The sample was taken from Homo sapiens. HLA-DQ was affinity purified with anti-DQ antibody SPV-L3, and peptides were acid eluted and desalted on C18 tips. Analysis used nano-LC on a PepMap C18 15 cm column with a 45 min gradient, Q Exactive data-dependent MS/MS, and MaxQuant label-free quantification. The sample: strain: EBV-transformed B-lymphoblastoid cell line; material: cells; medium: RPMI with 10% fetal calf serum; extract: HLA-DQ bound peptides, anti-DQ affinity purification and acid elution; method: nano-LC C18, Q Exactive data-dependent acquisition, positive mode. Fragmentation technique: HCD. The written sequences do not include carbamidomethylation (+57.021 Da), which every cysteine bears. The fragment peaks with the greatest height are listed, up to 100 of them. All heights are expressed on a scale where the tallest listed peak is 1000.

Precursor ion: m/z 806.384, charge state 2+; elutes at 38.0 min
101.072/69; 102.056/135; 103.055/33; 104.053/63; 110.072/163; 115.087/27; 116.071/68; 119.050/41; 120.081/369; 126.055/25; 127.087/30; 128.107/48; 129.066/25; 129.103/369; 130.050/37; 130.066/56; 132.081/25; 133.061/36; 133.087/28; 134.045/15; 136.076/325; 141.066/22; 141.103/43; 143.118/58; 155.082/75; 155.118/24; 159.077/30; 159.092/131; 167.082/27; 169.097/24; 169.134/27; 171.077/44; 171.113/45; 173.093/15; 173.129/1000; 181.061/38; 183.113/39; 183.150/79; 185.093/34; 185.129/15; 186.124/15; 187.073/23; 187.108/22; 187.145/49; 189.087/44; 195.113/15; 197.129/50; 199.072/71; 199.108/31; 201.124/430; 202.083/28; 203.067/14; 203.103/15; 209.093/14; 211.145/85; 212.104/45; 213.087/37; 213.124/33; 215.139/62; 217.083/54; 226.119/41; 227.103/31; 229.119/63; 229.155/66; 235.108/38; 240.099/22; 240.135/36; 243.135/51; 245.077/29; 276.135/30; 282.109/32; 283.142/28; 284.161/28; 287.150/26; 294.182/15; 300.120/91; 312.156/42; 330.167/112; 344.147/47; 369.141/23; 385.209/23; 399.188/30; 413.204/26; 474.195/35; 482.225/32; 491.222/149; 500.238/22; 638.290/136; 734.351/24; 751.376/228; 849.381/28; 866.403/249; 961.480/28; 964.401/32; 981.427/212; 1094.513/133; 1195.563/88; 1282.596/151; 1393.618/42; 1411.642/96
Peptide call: SIESTLDDLFRNSD
Posterior probability: 0.99
Other candidates: none found
Molecular formula: C67H106N18O28
Intensity explained: 58%
Cleavages seen: 10 of 13
Taxon: Homo sapiens
Measured neutral mass: 1610.753 Da
Peak assignments:
- immonium E, 102.056
- immonium F, 120.081
- y1, 134.045
- int ST-18, 171.077
- a2, 173.129
- b2-18, 183.113
- int TL-28, 187.145
- int ST, 189.087
- int TL-18, 197.129
- int ES-18, 199.072
- b2, 201.124
- int NS, 202.083
- y2-18, 203.067
- int TL, 215.139
- int ES, 217.083
- int LD, 229.119
- int IE, 243.135
- b3-18, 312.156
- b3, 330.167
- int LDD, 344.147
- b4-18, 399.188
- y4-17, 474.195
- y4, 491.222
- b5-18, 500.238
- y5, 638.290
- y6-17, 734.351
- y6, 751.376
- y7-17, 849.381
- y7, 866.403
- y8-17, 964.401
- y8, 981.427
- y9, 1094.513
- y10, 1195.563
- y11, 1282.596
- y12-18, 1393.618
- y12, 1411.642